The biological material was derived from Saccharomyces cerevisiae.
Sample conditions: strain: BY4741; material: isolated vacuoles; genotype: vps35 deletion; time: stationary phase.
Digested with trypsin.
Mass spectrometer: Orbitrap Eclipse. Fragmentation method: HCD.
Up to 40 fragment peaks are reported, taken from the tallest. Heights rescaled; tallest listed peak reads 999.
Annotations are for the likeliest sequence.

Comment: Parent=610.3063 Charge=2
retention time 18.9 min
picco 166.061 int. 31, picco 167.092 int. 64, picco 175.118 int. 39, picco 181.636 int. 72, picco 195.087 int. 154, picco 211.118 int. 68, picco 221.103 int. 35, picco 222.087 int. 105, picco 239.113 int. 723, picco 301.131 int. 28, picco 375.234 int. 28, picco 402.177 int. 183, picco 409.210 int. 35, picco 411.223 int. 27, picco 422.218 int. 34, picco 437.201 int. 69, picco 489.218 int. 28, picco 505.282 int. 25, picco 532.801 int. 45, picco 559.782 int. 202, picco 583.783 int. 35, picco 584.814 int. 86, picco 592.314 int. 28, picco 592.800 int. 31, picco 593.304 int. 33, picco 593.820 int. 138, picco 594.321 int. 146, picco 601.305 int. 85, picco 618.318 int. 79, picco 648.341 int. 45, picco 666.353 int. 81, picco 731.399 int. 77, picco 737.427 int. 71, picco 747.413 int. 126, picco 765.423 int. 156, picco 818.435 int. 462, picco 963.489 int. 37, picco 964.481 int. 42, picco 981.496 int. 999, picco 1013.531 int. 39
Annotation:
y1 175.12
a2 211.12
b2-H2O 221.10
b2 239.11
HY internal 301.13
y3 375.23
b3 402.18
y9 2+ 559.78
precursor-H2O 2+ 601.31
y5 618.32
y6 731.40
y7 818.44
y8-H2O 963.49
y8 981.50
Putative peptide: THYSLNESLR 99%
PTMs: none | Calculated mass: 1218.5993 Da | Precursor mass error: -1.0 ppm | Intensity explained: 64% | From protein: SVP1-like protein 2 (HSV2, P50079) | Location: 416-425 | Organism: Saccharomyces cerevisiae | Measured neutral mass: 1218.598 Da | Order not fixed by the main ion series: N6-E7, S8-L9